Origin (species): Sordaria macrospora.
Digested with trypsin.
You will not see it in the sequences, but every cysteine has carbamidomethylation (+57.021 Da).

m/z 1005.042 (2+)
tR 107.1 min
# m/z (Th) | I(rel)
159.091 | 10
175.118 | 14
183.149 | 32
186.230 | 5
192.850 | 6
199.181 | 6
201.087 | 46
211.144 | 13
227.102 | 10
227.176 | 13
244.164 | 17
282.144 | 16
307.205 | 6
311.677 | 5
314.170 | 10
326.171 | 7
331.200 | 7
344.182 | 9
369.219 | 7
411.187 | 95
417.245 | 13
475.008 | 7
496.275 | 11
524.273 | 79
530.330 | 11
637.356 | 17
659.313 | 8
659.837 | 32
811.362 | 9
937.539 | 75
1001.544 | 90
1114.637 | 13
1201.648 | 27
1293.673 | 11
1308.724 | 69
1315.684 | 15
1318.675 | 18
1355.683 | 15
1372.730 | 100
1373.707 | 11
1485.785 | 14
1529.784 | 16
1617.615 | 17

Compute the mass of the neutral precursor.
It is 2008.069 Da, since (m/z − 1.00728) × 2 gives that value.

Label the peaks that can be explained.
ion	m/z
y_12	1372.730
b_4	411.187
y_8	1001.544
b_5	524.273
y_12-CH4SO	1308.724
internal AE	201.087
internal LP-CO	183.149
y_10	1201.648
b_6	637.356
b_3	282.144
y_11	1315.684
y_12-NH3	1355.683
y_1	175.118
internal LP	211.144
y_9	1114.637
internal LI	227.176
y_3	417.245
a_5	496.275
y_4	530.330
internal AEL	314.170
internal LI-CO	199.181

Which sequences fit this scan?
[-17.0265]-QVAELIGNSLPQM[+15.9949]VILER, high

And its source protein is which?
Developmental regulator flbA (SMACR_00901, A0A8S8ZN86), residues 420 to 437 (shared; other genes: 1).